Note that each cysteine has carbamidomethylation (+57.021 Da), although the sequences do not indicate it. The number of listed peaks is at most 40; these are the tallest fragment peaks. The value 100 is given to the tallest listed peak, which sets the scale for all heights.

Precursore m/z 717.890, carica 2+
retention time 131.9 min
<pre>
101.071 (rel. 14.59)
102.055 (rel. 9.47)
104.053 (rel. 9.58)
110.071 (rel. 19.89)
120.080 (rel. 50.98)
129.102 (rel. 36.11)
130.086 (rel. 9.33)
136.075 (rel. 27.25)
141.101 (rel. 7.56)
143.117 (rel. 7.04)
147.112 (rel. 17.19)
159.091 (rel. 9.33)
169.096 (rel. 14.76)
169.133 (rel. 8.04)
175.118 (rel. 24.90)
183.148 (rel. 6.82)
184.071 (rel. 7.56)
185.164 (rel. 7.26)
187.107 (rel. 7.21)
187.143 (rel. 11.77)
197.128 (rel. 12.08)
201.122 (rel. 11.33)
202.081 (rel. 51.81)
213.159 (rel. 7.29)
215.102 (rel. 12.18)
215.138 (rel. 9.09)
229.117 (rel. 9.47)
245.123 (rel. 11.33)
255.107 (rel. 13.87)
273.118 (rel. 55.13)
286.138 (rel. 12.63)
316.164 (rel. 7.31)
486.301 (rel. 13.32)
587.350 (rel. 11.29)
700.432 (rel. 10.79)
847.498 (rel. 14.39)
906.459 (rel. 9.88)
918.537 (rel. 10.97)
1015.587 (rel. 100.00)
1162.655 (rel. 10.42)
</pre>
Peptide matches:
  NSAFPAFLTPTLR (0.99)
Modified residues: none; Explained intensity: 64%; Cleavages seen: 9 of 12; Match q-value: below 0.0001; Protein: Huntingtin (HTT, A0A671YLK0)
Interpreted peaks: 175.118 [y1], 486.301 [y4], 587.350 [y5], 700.432 [y6], 847.498 [y7], 918.537 [y8], 1015.587 [y9], 1162.655 [y10], 202.081 [b2], 273.118 [b3], 184.071 [b2-H2O], 255.107 [b3-H2O], 245.123 [a3], 141.101 [int PA-CO], 169.096 [int PA], 187.143 [int LT-CO], 197.128 [int LT-H2O], 215.138 [int LT], 316.164 [int AFP], 120.080 [immonium F]

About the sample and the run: Sample organism: Sparus aurata. The sample: material: skin mucus; treatment: hypoxia. Protease: trypsin. Acquisition instrument: Q Exactive.